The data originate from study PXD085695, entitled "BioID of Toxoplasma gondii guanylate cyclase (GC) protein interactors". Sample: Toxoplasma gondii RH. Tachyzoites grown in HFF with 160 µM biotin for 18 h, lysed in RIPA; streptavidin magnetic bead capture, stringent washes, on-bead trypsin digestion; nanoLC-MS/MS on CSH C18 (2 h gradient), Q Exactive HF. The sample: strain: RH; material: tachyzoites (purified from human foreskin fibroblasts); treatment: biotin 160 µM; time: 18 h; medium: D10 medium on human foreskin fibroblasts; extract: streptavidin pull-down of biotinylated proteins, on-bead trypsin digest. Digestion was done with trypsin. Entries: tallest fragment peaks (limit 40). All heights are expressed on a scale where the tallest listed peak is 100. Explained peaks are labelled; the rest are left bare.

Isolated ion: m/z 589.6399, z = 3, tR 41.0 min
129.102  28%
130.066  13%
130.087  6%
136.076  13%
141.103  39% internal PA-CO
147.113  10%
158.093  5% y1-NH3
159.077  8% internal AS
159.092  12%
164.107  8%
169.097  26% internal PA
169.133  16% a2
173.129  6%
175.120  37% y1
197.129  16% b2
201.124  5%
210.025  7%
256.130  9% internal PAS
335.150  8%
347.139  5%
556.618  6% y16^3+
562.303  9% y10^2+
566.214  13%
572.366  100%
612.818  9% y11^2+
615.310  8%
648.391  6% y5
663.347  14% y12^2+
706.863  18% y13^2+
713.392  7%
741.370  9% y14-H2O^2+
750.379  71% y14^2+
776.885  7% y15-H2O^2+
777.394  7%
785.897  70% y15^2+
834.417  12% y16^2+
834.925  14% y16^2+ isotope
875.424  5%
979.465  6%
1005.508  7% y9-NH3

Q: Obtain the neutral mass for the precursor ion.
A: Take the m/z, subtract 1.00728, multiply what remains by 3, and you get 1765.898 Da.

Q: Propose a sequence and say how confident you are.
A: VPASSTTTSASEGIFRR
Certainty: very strong